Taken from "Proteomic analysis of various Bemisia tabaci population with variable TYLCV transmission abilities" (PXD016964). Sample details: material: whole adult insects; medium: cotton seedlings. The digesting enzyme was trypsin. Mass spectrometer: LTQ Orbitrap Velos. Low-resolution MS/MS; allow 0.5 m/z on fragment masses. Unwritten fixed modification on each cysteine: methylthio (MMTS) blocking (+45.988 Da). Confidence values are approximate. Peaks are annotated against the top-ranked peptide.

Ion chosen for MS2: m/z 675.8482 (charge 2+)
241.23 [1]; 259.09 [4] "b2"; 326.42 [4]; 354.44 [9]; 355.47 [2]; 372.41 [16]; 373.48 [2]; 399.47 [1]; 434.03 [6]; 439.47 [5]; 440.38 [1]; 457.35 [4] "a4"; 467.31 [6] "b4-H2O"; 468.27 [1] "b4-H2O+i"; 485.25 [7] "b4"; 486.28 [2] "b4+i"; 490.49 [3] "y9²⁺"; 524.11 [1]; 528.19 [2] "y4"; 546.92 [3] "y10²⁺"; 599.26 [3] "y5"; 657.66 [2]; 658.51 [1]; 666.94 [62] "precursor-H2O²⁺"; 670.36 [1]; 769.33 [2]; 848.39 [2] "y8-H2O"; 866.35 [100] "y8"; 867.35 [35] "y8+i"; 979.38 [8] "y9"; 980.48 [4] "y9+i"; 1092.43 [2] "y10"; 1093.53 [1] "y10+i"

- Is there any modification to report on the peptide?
  No.

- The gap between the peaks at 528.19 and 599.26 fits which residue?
  Here the gap is 71.07, a match for alanine (A) with its residue mass of 71.04.

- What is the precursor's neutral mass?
  (m/z − 1.00728) × 2 = 1349.682 Da.

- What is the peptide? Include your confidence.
  EEIIPVAAEHDK
Confidence in the match: 0.99

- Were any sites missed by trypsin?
  None present.